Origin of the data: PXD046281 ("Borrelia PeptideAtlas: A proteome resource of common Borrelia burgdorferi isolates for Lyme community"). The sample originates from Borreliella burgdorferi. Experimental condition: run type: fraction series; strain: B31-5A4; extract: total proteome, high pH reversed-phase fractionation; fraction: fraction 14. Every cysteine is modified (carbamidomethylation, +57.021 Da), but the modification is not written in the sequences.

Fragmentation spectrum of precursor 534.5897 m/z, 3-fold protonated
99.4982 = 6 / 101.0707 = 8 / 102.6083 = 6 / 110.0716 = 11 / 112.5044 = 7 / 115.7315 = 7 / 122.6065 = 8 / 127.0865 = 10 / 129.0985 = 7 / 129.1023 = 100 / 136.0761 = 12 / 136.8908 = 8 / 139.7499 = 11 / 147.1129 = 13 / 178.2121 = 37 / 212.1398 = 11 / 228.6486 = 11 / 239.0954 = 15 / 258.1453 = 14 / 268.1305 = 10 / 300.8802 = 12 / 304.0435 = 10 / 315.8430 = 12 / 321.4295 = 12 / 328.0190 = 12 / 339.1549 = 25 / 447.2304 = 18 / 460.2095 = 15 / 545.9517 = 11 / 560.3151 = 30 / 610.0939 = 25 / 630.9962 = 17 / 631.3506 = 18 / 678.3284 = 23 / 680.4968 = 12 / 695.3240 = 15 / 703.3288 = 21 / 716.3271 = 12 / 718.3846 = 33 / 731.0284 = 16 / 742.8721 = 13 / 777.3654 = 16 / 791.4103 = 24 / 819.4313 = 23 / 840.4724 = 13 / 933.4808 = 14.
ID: no confident match